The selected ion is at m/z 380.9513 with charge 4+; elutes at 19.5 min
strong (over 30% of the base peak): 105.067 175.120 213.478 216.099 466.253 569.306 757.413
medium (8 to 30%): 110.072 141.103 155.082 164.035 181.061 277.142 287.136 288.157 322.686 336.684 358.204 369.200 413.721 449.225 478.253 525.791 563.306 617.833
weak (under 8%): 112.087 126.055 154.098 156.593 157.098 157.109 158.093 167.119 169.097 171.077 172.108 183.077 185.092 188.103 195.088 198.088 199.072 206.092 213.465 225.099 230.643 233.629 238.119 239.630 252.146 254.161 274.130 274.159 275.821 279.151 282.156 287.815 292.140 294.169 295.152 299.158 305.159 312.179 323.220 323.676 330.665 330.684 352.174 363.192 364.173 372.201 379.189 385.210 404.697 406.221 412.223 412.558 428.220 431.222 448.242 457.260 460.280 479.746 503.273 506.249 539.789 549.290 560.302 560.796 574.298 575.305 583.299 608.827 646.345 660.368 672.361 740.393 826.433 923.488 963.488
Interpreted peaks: 175.12 [y(1)] | 312.18 [y(2)] | 156.59 [y(2) 2+] | 369.20 [y(3)] | 466.25 [y(4)] | 233.63 [y(4) 2+] | 563.31 [y(5)] | 282.16 [y(5) 2+] | 330.68 [y(6) 2+] | 757.41 [y(7)] | 457.26 [y(8) 2+] | 525.79 [y(9) 2+] | 569.31 [y(10) 2+] | 617.83 [y(11) 2+] | 412.22 [y(11) 3+] | 216.10 [b(2)] | 287.14 [b(3)] | 431.22 [b(8) 2+] | 287.82 [b(8) 3+] | 479.75 [b(9) 2+] | 157.11 [y(1)-H2O] | 158.09 [y(1)-NH3] | 294.17 [y(2)-H2O] | 295.15 [y(2)-NH3] | 352.17 [y(3)-NH3] | 448.24 [y(4)-H2O] | 449.23 [y(4)-NH3] | 560.30 [y(10)-H2O 2+] | 560.80 [y(10)-NH3 2+] | 608.83 [y(11)-H2O 2+] | 198.09 [b(2)-H2O] | 199.07 [b(2)-NH3] | 188.10 [a(2)] | 141.10 [internal AP-CO] | 155.08 [internal PG] | 157.10 [internal PS-CO] | 169.10 [internal AP] | 185.09 [internal PS] | 195.09 [internal GH] | 225.10 [internal SH] | 254.16 [internal RP] | 292.14 [internal PGH] | 478.25 [internal PSHR] | 575.31 [internal PSHRP] | 583.30 [internal PPPPGH] | 672.36 [internal PSHRPP] | 110.07 [Imm-H] | 112.09 [Imm-R-NH3]
Match: SQAPSHRPPPPGHR
Estimated probability: 99%
Other candidates: none found
Modifications: none | Monoisotopic mass: 1519.7756 Da | Precursor error: +0.3 ppm | Backbone bonds with an ion: 12 of 13 | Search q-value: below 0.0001 | Source protein: T-cell surface antigen CD2 (CD2, P06729) | Species: Homo sapiens | Measured neutral mass: 1519.776 Da

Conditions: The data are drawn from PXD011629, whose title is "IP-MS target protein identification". The sample: material: SDS-PAGE gel band of immunoprecipitate; treatment: immunoprecipitation with monoclonal antibody; extract: antibody pull-down, in-gel digest. Proteins were proteolysed with trypsin. Note that fragmentation was by HCD.